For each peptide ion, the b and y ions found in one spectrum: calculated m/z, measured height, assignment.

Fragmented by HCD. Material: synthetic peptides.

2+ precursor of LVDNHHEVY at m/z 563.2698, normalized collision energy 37
<peaks>
182.081: 999 = y1
213.160: 579 = b2
281.150: 251 = y2
328.187: 129 = b3
358.677: 198 = b6^2
423.199: 386 = b7^2
457.194: 38 = y7^2
472.733: 53 = b8^2
506.728: 69 = y8^2
547.251: 854 = y4
579.289: 327 = b5
684.310: 231 = y5
716.347: 510 = b6
798.353: 191 = y6
845.390: 509 = b7
913.380: 516 = y7
944.458: 68 = b8
1012.448: 200 = y8
</peaks>

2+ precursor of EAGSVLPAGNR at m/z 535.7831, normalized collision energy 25
<peaks>
175.119: 6 = y1
201.087: 48 = b2
257.640: 31 = y5^2
258.108: 15 = b3
289.162: 2 = y2
314.182: 22 = y6^2
345.140: 35 = b4
346.183: 19 = y3
417.220: 24 = y4
435.743: 6 = y9^2
444.209: 58 = b5
471.262: 5 = y10^2
514.273: 999 = y5
557.293: 48 = b6
627.357: 397 = y6
654.346: 1 = b7
725.383: 1 = b8
726.426: 118 = y7
813.458: 35 = y8
870.479: 128 = y9
941.516: 4 = y10
</peaks>

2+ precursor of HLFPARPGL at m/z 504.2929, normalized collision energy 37
<peaks>
132.102: 9 = y1
251.150: 622 = b2
286.176: 137 = y3
305.687: 29 = y6^2
398.219: 114 = b3
442.277: 29 = y4
513.314: 36 = y5
610.367: 863 = y6
757.436: 999 = y7
870.520: 430 = y8
</peaks>

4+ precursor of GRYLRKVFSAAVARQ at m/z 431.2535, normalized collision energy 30
<peaks>
147.076: 61 = y1
187.611: 8 = y3^2
214.130: 14 = b2
237.145: 70 = y4^2
272.664: 8 = y5^2
303.178: 75 = y2
323.693: 14 = b5^2
340.875: 14 = b8^3
369.886: 19 = b9^3
374.215: 999 = y3
387.740: 24 = b6^2
393.565: 58 = b10^3
411.579: 14 = y11^3
417.244: 23 = b11^3
437.275: 32 = b7^2
473.283: 659 = y4
490.277: 6 = b4
510.809: 64 = b8^2
525.979: 11 = b14^3
544.320: 380 = y5
554.325: 106 = b9^2
589.843: 418 = b10^2
615.357: 68 = y6
616.865: 36 = y11^2
625.362: 553 = b11^2
646.378: 12 = b5
674.896: 18 = b12^2
702.389: 19 = y7
</peaks>

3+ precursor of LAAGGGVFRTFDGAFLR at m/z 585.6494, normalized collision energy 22
<peaks>
175.119: 4 = y1
185.128: 461 = b2
256.166: 94 = b3
288.203: 2 = y2
313.187: 25 = b4
339.682: 2 = y6^2
370.208: 13 = b5
413.216: 4 = y7^2
415.238: 5 = b9^2
427.230: 4 = b6
435.271: 6 = y3
465.761: 6 = b10^2
506.309: 2 = y4
526.298: 12 = b7
539.296: 7 = b11^2
541.791: 13 = y9^2
563.330: 35 = y5
596.809: 10 = b12^2
615.325: 72 = y10^2
625.320: 2 = b13^2
660.838: 2 = b14^2
664.859: 25 = y11^2
673.367: 3 = b8
678.357: 23 = y6
693.370: 55 = y12^2
721.881: 119 = y13^2
750.391: 339 = y14^2
785.910: 999 = y15^2
821.428: 219 = y16^2
825.425: 3 = y7
926.473: 3 = y8
</peaks>

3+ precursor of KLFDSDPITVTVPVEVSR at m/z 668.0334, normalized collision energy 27
<peaks>
175.119: 20 = y1
242.186: 5 = b2
262.151: 6 = y2
343.695: 230 = y6^2
361.219: 16 = y3
389.255: 6 = b3
393.229: 28 = y7^2
402.200: 34 = b7^2
458.742: 7 = b8^2
490.262: 35 = y4
504.282: 11 = b4
509.266: 90 = b9^2
558.800: 12 = b10^2
589.330: 29 = y5
591.314: 51 = b5
609.324: 71 = b11^2
658.858: 10 = b12^2
686.383: 999 = y6
706.341: 81 = b6
785.452: 85 = y7
803.393: 40 = b7
886.499: 129 = y8
916.477: 158 = b8
985.568: 29 = y9
1017.525: 64 = b9
1086.615: 36 = y10
1116.594: 28 = b10
1217.641: 21 = b11
1316.710: 11 = b12
</peaks>

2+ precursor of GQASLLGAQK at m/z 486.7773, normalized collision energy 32
<peaks>
147.113: 87 = y1
186.087: 999 = b2
257.124: 243 = b3
258.661: 2 = y5^2
275.171: 163 = y2
315.203: 7 = y6^2
344.156: 22 = b4
346.208: 129 = y3
358.719: 4 = y7^2
403.230: 655 = y4
457.241: 19 = b5
516.314: 519 = y5
570.325: 20 = b6
627.346: 2 = b7
629.398: 234 = y6
716.430: 565 = y7
787.467: 909 = y8
</peaks>

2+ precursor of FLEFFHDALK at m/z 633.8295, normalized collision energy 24
<peaks>
147.113: 158 = y1
260.197: 44 = y2
261.160: 555 = b2
331.234: 100 = y3
390.202: 291 = b3
439.232: 56 = y7^2
446.261: 81 = y4
503.753: 484 = y8^2
537.271: 85 = b4
560.295: 354 = y9^2
583.320: 220 = y5
684.339: 29 = b5
730.388: 358 = y6
821.398: 64 = b6
877.457: 587 = y7
936.425: 97 = b7
1006.499: 999 = y8
1119.583: 85 = y9
1120.546: 205 = b9
</peaks>

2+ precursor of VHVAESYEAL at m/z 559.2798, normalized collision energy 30
<peaks>
132.102: 747 = y1
203.139: 801 = y2
237.135: 244 = b2
312.161: 14 = b6^2
332.182: 39 = y3
336.203: 265 = b3
393.693: 50 = b7^2
407.240: 137 = b4
458.214: 183 = b8^2
493.733: 31 = b9^2
536.283: 288 = b5
623.315: 467 = b6
786.378: 414 = b7
915.421: 999 = b8
986.458: 353 = b9
</peaks>

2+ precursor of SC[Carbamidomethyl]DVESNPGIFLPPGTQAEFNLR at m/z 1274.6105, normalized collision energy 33
<peaks>
175.119: 31 = y1
248.070: 34 = b2
288.203: 6 = y2
363.097: 134 = b3
402.246: 13 = y3
462.165: 46 = b4
549.314: 62 = y4
591.208: 35 = b5
615.317: 44 = y11^2
678.240: 14 = b6
678.357: 17 = y5
749.394: 23 = y6
792.283: 19 = b7
877.453: 23 = y7
946.357: 14 = b9
978.500: 14 = y8
1035.522: 39 = y9
1059.441: 21 = b10
1132.575: 86 = y10
1206.510: 13 = b11
1229.627: 999 = y11
1319.594: 17 = b12
1342.711: 124 = y12
1489.780: 185 = y13
1602.864: 16 = y14
1659.885: 22 = y15
1756.938: 149 = y16
1958.013: 6 = y18
</peaks>

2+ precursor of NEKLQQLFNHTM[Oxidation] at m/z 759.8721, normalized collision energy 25
<peaks>
166.053: 135 = y1
244.093: 289 = b2
267.101: 345 = y2
372.188: 324 = b3
404.160: 293 = y3
485.272: 692 = b4
518.203: 392 = y4
613.330: 440 = b5
626.825: 239 = b10^2
638.329: 999 = y10^2
665.271: 506 = y5
677.349: 610 = b11^2
702.851: 200 = y11^2
741.389: 279 = b6
778.355: 435 = y6
854.473: 269 = b7
906.414: 342 = y7
1001.541: 173 = b8
1034.472: 510 = y8
1115.584: 137 = b9
1147.556: 593 = y9
1252.643: 148 = b10
1275.651: 61 = y10
1353.691: 29 = b11
</peaks>

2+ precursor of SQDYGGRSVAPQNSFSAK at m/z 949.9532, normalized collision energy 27
<peaks>
147.113: 26 = y1
218.150: 27 = y2
305.182: 41 = y3
331.125: 16 = b3
452.250: 21 = y4
539.282: 32 = y5
653.325: 23 = y6
703.363: 15 = y14^2
724.332: 29 = b14^2
784.894: 230 = y15^2
797.866: 11 = b15^2
842.408: 33 = y16^2
878.437: 146 = y8
950.433: 999 = b9
1021.470: 195 = b10
1135.574: 18 = y11
1246.581: 26 = b12
1360.624: 34 = b13
1405.718: 16 = y14
1447.656: 14 = b14
1594.724: 24 = b15
1681.756: 11 = b16
1752.794: 24 = b17
</peaks>

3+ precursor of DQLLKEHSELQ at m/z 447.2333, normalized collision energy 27
<peaks>
147.076: 432 = y1
244.093: 442 = b2
260.160: 39 = y2
357.177: 196 = b3
432.732: 66 = b7^2
470.261: 43 = b4
476.248: 122 = b8^2
492.261: 36 = y8^2
540.770: 999 = b9^2
548.803: 110 = y9^2
597.312: 533 = b10^2
727.398: 15 = b6
864.457: 33 = b7
870.432: 11 = y7
1080.532: 36 = b9
</peaks>

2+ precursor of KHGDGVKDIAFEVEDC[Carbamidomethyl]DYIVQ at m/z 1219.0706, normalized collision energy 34
<peaks>
147.076: 699 = y1
246.145: 636 = y2
266.161: 195 = b2
359.229: 156 = y3
438.210: 462 = b4
594.299: 266 = b6
649.330: 438 = b12^2
698.865: 270 = b13^2
722.394: 171 = b7
820.899: 228 = b15^2
837.421: 276 = b8
950.505: 408 = b9
958.428: 999 = b17^2
1021.543: 242 = b10
1039.960: 559 = b18^2
</peaks>